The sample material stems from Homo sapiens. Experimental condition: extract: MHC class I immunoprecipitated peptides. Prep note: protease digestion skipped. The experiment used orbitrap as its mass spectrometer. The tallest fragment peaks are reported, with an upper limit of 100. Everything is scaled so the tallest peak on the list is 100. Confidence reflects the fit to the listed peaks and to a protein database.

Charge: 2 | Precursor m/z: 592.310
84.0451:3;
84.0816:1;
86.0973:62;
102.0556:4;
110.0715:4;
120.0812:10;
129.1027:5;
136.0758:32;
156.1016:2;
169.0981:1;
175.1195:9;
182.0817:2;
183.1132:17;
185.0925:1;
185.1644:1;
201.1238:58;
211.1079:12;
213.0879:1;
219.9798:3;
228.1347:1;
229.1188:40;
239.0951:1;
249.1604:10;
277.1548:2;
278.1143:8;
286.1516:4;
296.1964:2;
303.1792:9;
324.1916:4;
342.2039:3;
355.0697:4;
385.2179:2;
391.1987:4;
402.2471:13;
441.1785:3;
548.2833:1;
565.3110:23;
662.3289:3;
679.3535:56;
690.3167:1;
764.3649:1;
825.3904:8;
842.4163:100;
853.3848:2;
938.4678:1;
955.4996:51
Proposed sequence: EVIYNYVQR - confident, 99%
Intensity explained: 90%; Cleavages seen: 7 of 8; Measured neutral mass: 1182.605 Da; Residues the ladder does not order: E1-V2
Peak identities: 84.0451 Imm-E-H2O, 86.0973 Imm-L/I, 102.0556 a1, 136.0758 Imm-Y, 175.1195 y1, 201.1238 a2, 211.1079 b2-H2O, 228.1347 int VQ, 229.1188 b2, 249.1604 int IY-CO, 277.1548 int IY, 278.1143 int YN, 286.1516 y2-NH3, 303.1792 y2, 324.1916 b3-H2O, 342.2039 b3, 385.2179 y3-NH3, 391.1987 int IYN, 402.2471 y3, 441.1785 int YNY, 548.2833 y4-NH3, 565.3110 y4, 662.3289 y5-NH3, 679.3535 y5, 764.3649 b6-H2O, 825.3904 y6-NH3, 842.4163 y6, 938.4678 y7-NH3, 955.4996 y7